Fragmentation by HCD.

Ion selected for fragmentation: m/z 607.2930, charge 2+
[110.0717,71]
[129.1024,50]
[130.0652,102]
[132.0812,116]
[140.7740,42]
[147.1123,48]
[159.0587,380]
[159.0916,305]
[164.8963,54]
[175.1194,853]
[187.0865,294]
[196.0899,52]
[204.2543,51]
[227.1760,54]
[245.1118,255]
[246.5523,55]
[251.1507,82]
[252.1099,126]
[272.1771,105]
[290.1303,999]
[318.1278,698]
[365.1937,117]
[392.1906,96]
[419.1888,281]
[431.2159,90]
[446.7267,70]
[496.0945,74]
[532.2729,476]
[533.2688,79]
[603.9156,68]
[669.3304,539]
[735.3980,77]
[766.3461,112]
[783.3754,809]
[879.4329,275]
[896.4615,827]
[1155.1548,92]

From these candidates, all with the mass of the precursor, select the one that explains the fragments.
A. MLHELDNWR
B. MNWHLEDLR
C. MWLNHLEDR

C = MWLNHLEDR. How many b and y ions does each candidate match? 1 for A, 2 for B and 9 for C.

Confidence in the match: high
Explained peaks: H immonium at 110.07 | W immonium at 159.09 | y1 at 175.12 | int HL at 251.15 | int NH at 252.11 | a2 at 290.13 | b2 at 318.13 | int LNH at 365.19 | y6++ at 392.19 | y3 at 419.19 | b3 at 431.22 | y4 at 532.27 | y5 at 669.33 | y6-NH3 at 766.35 | y6 at 783.38 | y7-NH3 at 879.43 | y7 at 896.46